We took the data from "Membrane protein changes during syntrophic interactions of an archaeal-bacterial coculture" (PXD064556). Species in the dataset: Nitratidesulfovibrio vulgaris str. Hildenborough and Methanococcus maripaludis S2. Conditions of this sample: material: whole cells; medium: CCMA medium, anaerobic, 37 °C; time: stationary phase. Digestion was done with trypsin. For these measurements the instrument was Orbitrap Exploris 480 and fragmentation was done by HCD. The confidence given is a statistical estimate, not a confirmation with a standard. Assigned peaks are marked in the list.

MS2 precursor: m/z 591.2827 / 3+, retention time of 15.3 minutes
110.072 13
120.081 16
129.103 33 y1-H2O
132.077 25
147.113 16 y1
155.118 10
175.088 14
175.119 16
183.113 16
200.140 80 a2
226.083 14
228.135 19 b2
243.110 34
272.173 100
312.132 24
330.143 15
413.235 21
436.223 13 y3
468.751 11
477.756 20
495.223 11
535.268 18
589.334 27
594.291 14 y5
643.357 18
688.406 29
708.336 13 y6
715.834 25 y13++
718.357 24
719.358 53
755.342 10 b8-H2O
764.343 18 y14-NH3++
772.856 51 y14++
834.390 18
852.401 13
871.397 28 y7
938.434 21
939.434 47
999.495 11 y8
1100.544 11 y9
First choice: NLNGSDATKYNSASW[Oxidation]K 75% or other 25%
Neutral mass: 1770.826 Da